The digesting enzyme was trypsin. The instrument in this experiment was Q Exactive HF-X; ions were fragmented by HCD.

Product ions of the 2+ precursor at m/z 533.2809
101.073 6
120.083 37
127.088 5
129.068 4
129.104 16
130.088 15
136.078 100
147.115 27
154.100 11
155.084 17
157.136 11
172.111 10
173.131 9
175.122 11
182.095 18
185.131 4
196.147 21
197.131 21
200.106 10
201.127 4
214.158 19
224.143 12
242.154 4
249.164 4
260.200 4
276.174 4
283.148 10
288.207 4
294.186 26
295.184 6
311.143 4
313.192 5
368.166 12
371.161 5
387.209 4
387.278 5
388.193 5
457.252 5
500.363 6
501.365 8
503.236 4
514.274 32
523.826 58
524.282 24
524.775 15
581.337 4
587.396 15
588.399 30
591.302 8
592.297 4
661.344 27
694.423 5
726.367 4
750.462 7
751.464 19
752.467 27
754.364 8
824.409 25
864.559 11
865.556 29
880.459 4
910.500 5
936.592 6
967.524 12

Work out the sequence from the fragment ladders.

The precursor is at m/z 533.2809, its charge is 2+, and its neutral mass is 1064.547 Da.

y ions: C-terminus first, starting mass water plus a proton (19.018):
y1 147.115: +128.097 = K
y2 294.186: +147.071 = F
y3 457.252: +163.066 = Y
y4 514.274: +57.022 = G
y5 661.344: +147.070 = F
y6 824.409: +163.065 = Y
Beyond the last y ion, up to the whole peptide (MH+): 241.15 = possibly L/I + Q (order not shown)

Putting the steps together: <241.15>YFGYFK. This is not a full sequence.

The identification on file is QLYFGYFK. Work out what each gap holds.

Gap 241.15 -> QL (241.143)
Calculated mass 1064.533 Da; observed 1064.547 Da.

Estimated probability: 99%
Fragment ions: 101.07 a1, 120.08 Imm-F, 129.10 y1-H2O, 130.09 y1-NH3, 136.08 Imm-Y, 147.12 y1, 214.16 a2, 224.14 b2-H2O, 242.15 b2, 276.17 y2-H2O, 283.15 internal YF-CO, 294.19 y2, 311.14 internal YF, 368.17 internal YFG, 387.21 b3-H2O, 388.19 b3-NH3, 457.25 y3, 514.27 y4, 591.30 b5-H2O, 661.34 y5, 754.36 b6-H2O, 824.41 y6
Apparently also in the isolation window: QALYSLVLR [z=2] - 175.12 y1, 200.11 b2, 288.21 y2, 313.19 b3, 387.28 y3, 500.36 y4, 587.40 y5, 750.46 y6